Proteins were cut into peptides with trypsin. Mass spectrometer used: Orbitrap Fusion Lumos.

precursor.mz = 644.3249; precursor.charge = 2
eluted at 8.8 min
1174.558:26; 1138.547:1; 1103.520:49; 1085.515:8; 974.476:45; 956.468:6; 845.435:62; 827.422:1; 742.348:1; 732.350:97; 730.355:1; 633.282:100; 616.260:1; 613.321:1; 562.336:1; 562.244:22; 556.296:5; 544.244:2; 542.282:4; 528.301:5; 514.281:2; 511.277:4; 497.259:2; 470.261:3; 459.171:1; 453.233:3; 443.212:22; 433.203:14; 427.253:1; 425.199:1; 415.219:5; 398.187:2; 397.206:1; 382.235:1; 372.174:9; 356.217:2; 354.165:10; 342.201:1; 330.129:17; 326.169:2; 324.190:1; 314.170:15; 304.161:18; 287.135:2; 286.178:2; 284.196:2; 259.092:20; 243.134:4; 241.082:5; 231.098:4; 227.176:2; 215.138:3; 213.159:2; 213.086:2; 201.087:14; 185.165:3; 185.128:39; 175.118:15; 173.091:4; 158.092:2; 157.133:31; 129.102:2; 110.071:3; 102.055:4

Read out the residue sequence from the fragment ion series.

With m/z 644.3249 and charge 2+, the precursor has a neutral mass of 1286.635 Da.

The y-ion series, read from the C-terminus, with a start of 19.018 (water plus a proton):
y1 175.118: +156.100 = R
y2 304.161: +129.043 = E
y3 433.203: +129.042 = E
y4 562.244: +129.041 = E
y5 633.282: +71.038 = A
y6 732.350: +99.068 = V
y7 845.435: +113.085 = L/I
y8 974.476: +129.041 = E
y9 1103.520: +129.044 = E
y10 1174.558: +71.038 = A
Step from the last y ion to MH+: 113.08 = L/I

Start at 1.007 (a proton) and follow the b series from the N-terminus:
b2 185.128: +184.121 = a gap, perhaps A + L/I
b3 314.170: +129.042 = E
b4 443.212: +129.042 = E
b5 556.296: +113.084 = L/I

The match is LAEELVAEEER (calculated mass 1286.635 Da). The ladders do not distinguish L from I.

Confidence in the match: confident
Labelled peaks: 175.118 [y1] | 304.161 [y2] | 433.203 [y3] | 562.244 [y4] | 633.282 [y5] | 732.350 [y6] | 845.435 [y7] | 974.476 [y8] | 1103.520 [y9] | 1174.558 [y10] | 185.128 [b2] | 314.170 [b3] | 443.212 [b4] | 556.296 [b5] | 158.092 [y1-NH3] | 287.135 [y2-NH3] | 616.260 [y5-NH3] | 827.422 [y7-H2O] | 956.468 [y8-H2O] | 1085.515 [y9-H2O] | 425.199 [b4-H2O] | 157.133 [a2] | 286.178 [a3] | 415.219 [a4] | 528.301 [a5] | 173.091 [internal-AE-CO] | 185.165 [internal-LV-CO] | 201.087 [internal-AE] | 213.159 [internal-LV] | 215.138 [internal-EL-CO] | 231.098 [internal-EE-CO] | 241.082 [internal-EE-H2O] | 243.134 [internal-EL] | 259.092 [internal-EE] | 284.196 [internal-LVA] | 324.190 [internal-ELV-H2O] | 330.129 [internal-AEE] | 342.201 [internal-ELV] | 354.165 [internal-EEL-H2O] | 372.174 [internal-EEL] | 459.171 [internal-AEEE] | 102.055 [imm. E]